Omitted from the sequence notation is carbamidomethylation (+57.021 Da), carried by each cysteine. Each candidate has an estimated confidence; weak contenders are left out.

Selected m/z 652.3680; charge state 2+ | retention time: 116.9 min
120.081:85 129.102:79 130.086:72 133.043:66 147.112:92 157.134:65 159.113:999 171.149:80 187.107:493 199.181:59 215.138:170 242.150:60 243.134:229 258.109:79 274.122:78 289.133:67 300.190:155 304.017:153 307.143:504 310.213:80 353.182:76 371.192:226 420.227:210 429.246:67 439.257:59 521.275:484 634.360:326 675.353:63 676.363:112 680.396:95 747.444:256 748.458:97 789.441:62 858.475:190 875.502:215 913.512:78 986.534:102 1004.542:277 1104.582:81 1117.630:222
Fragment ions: 147.112 [y1 +K], 307.143 [y2 +C], 420.227 [y3 +L], 521.275 [y4 +T], 634.360 [y5 +L], 747.444 [y6 +L], 875.502 [y7 +Q], 1004.542 [y8 +E], 1117.630 [y9 +L], 187.107 [b2 +SV], 300.190 [b3 +L], 129.102 [y1-H2O], 130.086 [y1-NH3], 289.133 [y2-H2O], 858.475 [y7-NH3], 429.246 [y7-H2O^2], 986.534 [y8-H2O], 159.113 [a2], 215.138 [int LT], 242.150 [int QL], 243.134 [int LE], 258.109 [int EQ], 274.122 [int LC], 353.182 [int LEQ-H2O], 371.192 [int LEQ], 133.043 [imm. C(cam)]
Peptide matches:
1. SVLEQLLTLCK (99%)
Modifications: only the fixed ones; Elemental formula: C57H102N14O18S; Matched intensity: 83%; Protein match: Diguanylate cyclase (GGDEF) domain protein (HCBAA847_0436, A0AAI8MLB4); Protein positions: 120-130; Measured neutral mass: 1302.721 Da

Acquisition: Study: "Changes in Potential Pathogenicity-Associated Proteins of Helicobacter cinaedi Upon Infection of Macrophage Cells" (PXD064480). Sample organism: Helicobacter cinaedi CCUG 18818 = ATCC BAA-847. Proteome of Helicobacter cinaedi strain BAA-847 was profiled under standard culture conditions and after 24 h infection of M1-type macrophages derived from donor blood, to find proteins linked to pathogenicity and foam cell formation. Recorded for this sample: strain: ATCC BAA-847. Digested with trypsin. Source instrument: Q Exactive HF.